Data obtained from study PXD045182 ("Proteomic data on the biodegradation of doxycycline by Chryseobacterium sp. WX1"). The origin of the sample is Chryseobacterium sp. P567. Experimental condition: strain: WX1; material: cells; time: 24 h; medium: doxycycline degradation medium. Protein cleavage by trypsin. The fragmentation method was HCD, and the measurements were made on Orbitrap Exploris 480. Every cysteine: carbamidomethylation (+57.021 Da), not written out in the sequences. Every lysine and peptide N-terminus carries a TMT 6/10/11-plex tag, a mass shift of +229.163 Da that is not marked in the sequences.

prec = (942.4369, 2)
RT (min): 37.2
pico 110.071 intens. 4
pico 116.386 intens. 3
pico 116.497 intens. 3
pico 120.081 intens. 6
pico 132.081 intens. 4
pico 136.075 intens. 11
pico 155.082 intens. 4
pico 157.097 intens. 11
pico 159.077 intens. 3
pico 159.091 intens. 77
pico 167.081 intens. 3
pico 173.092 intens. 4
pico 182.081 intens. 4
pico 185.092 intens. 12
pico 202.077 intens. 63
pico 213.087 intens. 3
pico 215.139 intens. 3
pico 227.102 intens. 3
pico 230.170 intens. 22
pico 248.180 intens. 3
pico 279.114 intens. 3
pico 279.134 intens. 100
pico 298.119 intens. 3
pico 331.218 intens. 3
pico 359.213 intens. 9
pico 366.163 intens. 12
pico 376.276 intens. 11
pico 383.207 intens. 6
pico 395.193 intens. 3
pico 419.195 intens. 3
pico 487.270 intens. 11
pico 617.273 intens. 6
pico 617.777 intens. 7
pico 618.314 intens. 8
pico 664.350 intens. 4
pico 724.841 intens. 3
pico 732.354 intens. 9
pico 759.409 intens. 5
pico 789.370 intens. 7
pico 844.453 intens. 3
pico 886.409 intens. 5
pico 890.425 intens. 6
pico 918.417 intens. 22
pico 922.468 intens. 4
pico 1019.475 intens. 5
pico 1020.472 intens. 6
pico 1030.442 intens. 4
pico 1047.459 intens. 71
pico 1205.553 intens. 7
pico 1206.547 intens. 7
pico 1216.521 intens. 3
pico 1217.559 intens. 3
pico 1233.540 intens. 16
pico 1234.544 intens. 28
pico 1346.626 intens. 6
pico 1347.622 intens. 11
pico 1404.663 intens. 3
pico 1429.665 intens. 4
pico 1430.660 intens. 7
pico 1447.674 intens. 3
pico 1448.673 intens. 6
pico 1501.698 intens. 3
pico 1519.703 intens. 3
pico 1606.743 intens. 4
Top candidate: EQMNGEEWLTASPY (confidence 99%)
Mods: only the fixed ones
Elemental formula: C80[13C]4H123N18[15N]O28S
Monoisotopic mass: 1882.8610 Da
Matched intensity: 65%
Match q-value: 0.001
Measured neutral mass: 1882.859 Da
Identified fragments: immonium Y = 136.075; TA-H2O internal = 155.082; SP-CO internal = 157.097; AS internal = 159.077; immonium W = 159.091; SP-H2O internal = 167.081; TA internal = 173.092; y1 = 182.081; SP internal = 185.092; LT internal = 215.139; intact tag = 230.170; y2 = 279.134; a1 = 331.218; b1 = 359.213; y3 = 366.163; y4-H2O = 419.195; b2 = 487.270; b3 = 618.314; b4 = 732.354; b5 = 789.370; a6 = 890.425; b6 = 918.417; b7-NH3 = 1030.442; b7 = 1047.459; b8-NH3 = 1216.521; b8 = 1233.540; b9 = 1346.626; b10-H2O = 1429.665; b10 = 1447.674